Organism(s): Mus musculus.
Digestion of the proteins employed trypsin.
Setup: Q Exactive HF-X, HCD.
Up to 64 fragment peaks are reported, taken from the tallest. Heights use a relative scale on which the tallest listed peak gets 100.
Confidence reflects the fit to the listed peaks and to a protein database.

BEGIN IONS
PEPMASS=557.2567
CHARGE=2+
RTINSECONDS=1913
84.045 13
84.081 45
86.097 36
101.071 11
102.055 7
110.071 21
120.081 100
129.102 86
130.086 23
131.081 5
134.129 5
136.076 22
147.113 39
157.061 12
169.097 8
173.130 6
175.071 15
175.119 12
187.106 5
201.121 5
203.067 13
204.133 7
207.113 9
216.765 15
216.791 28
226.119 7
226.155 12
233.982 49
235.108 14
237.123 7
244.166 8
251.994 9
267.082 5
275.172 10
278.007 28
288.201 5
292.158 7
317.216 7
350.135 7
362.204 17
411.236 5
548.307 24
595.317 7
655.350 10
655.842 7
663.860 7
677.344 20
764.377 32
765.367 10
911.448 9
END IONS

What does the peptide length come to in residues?
It contains 11 residues.

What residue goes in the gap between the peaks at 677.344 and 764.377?
The gap comes to 87.033. The residue that fits is serine (S), residue mass 87.032.

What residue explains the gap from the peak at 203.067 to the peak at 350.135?
Here the gap is 147.068, a match for phenylalanine (F) with its residue mass of 147.068.

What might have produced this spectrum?
1. SDFSESVSGAK (0.99)

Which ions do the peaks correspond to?
147.113 y1 | 275.172 y3 | 362.204 y4 | 548.307 y6 | 677.344 y7 | 764.377 y8 | 911.448 y9 | 203.067 b2 | 350.135 b3 | 129.102 y1-H2O | 130.086 y1-NH3 | 201.121 y2-NH3 | 175.071 a2 | 84.045 immonium E-H2O | 84.081 immonium K-NH3 | 102.055 immonium E | 120.081 immonium F

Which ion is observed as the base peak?
The peak at m/z 120.081 comes from immonium F, that is, the immonium ion of phenylalanine.

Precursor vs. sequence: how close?
Theoretical m/z 557.2566; mass error +0.2 ppm.

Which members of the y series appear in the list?
y1, y3, y4, y6, y7, y8 and y9.

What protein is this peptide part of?
Roquin-2 (Rc3h2, P0C090), residues 815 to 825.